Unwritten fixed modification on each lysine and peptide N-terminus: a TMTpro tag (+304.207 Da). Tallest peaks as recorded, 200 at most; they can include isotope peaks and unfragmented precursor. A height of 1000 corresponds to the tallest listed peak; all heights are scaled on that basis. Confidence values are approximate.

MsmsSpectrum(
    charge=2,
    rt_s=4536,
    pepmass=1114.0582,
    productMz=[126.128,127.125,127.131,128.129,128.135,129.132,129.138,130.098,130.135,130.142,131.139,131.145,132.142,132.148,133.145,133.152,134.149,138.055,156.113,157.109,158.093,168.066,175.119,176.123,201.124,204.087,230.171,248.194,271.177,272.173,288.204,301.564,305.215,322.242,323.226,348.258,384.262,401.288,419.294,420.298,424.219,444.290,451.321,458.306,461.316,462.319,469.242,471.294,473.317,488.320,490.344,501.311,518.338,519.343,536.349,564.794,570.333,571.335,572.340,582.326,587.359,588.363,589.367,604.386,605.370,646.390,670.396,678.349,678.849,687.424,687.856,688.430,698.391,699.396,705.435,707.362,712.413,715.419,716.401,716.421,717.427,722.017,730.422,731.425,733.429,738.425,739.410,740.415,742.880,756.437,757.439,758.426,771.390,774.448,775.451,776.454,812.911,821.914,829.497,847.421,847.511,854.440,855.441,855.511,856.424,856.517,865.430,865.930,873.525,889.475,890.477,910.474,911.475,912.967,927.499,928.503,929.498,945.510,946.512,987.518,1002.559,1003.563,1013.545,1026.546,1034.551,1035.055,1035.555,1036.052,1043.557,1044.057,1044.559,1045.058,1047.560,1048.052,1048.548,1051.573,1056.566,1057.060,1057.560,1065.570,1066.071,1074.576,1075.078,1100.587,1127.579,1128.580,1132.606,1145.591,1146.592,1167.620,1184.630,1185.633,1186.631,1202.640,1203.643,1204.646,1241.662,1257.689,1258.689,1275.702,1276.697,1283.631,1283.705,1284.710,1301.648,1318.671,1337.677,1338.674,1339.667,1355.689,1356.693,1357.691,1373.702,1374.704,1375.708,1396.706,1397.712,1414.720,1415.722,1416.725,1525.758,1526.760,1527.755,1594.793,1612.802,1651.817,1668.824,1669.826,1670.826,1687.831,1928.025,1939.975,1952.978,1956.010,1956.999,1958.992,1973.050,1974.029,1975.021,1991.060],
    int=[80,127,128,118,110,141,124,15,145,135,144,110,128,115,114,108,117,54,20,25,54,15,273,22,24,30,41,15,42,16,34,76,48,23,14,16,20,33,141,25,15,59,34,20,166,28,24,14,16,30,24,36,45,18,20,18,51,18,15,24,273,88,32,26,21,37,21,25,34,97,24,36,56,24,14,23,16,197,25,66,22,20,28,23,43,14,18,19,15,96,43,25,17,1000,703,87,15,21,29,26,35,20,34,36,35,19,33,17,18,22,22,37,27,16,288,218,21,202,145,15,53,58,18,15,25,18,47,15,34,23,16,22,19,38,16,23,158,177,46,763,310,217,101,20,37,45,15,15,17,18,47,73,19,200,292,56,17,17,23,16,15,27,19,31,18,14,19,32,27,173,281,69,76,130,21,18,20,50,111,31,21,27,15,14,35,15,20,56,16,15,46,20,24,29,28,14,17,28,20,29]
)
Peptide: RGS[+79.9663]QPDAELDGAGTSLLR
Estimated confidence: 0.99
Competing matches: none
Mods: phosphorylation on S3
Monoisotopic mass: 2226.0966 Da
Precursor error: +2.3 ppm
Matched intensity: 58%
Backbone bonds with an ion: 12 of 17
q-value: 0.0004
Protein: Proline-rich transmembrane protein 3 (Prrt3, Q6PE13)
Precursor neutral mass: 2226.102 Da
Stretches of unproven order: S3-Q4, P5-D6, A7-E8, G11-A12, G13-T14
Interpreted peaks: 175.119 y(1), 288.204 y(2), 401.288 y(3), 488.320 y(4), 646.390 y(6), 774.448 y(8), 889.475 y(9), 1002.559 y(10), 1202.640 y(12), 1414.720 y(14), 461.316 b(1), 518.338 b(2), 157.109 y(1)-H2O, 158.093 y(1)-NH3, 271.177 y(2)-NH3, 384.262 y(3)-NH3, 471.294 y(4)-NH3, 756.437 y(8)-H2O, 1184.630 y(12)-H2O, 1396.706 y(14)-H2O, 1525.758 y(15)-NH3, 1668.824 y(17)-H3PO4, 501.311 b(2)-NH3, 587.359 b(3)-H3PO4, 715.419 b(4)-H3PO4, 927.499 b(6)-H3PO4, 1127.579 b(8)-H3PO4, 1355.689 b(10)-H3PO4, 678.349 b(10)-H3PO4++, 490.344 a(2), 201.124 internal SL, 305.215 tag ion, 126.128 tag reporter, 127.125 tag reporter, 127.131 tag reporter, 128.129 tag reporter, 128.135 tag reporter, 129.132 tag reporter, 129.138 tag reporter, 130.135 tag reporter, 130.142 tag reporter, 131.139 tag reporter, 131.145 tag reporter, 132.142 tag reporter, 132.148 tag reporter, 133.145 tag reporter, 133.152 tag reporter, 134.149 tag reporter, 176.123 y(1) 13C, 462.319 b(1) 13C, 519.343 b(2) 13C, 588.363 b(3)-H3PO4 13C, 589.367 b(3)-H3PO4 13C2, 678.849 b(10)-H3PO4++ 13C, 716.421 b(4)-H3PO4 13C, 717.427 b(4)-H3PO4 13C2, 757.439 y(8)-H2O 13C, 775.451 y(8) 13C, 776.454 y(8) 13C2, 890.477 y(9) 13C, 928.503 b(6)-H3PO4 13C, 929.498 b(6)-H3PO4 13C2, 1003.563 y(10) 13C, 1128.580 b(8)-H3PO4 13C, 1203.643 y(12) 13C, 1204.646 y(12) 13C2, 1356.693 b(10)-H3PO4 13C, 1357.691 b(10)-H3PO4 13C2, 1397.712 y(14)-H2O 13C, 1526.760 y(15)-NH3 13C, 1527.755 y(15)-NH3 13C2

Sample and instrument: Sample species: Mus musculus. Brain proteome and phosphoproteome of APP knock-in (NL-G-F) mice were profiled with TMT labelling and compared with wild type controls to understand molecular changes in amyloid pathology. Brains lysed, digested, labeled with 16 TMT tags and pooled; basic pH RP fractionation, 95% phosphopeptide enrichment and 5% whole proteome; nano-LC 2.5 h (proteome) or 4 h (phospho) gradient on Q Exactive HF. Sample details: material: brain. Digested with trypsin. Mass spectrometer: Q Exactive HF. Fragmentation method: HCD.